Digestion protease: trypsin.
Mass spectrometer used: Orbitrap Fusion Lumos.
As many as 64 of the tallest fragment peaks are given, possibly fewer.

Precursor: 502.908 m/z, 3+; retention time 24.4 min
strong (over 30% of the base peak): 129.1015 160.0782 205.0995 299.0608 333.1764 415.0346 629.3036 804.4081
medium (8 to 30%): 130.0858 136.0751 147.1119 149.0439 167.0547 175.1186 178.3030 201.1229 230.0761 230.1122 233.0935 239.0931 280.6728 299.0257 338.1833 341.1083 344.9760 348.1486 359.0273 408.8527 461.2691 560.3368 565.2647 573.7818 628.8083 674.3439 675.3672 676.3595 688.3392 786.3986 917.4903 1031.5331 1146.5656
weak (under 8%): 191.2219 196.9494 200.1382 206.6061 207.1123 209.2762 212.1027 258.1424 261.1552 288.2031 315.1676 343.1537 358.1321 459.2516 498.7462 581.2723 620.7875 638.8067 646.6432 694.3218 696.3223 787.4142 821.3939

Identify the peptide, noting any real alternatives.
1. MTQDNLEDVKGEK - 0.99

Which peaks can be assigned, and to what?
147.11 [y1]; 333.18 [y3]; 461.27 [y4]; 560.34 [y5]; 280.67 [y5^2+]; 675.37 [y6]; 338.18 [y6^2+]; 804.41 [y7]; 917.49 [y8]; 459.25 [y8^2+]; 1031.53 [y9]; 1146.57 [y10]; 573.78 [y10^2+]; 688.34 [y12^2+]; 233.09 [b2]; 129.10 [y1-H2O]; 130.09 [y1-NH3]; 258.14 [y2-H2O]; 315.17 [y3-H2O]; 786.40 [y7-H2O]; 565.26 [y10-NH3^2+]; 628.81 [y11-H2O^2+]; 629.30 [y11-NH3^2+]; 205.10 [a2]; 212.10 [int TQ-H2O]; 230.08 [int DN]; 230.11 [int TQ]; 358.13 [int QDN]

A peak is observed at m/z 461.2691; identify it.
The peak at m/z 461.2691 is assigned to y4, which represents the last 4 residues (KGEK), charge 1+.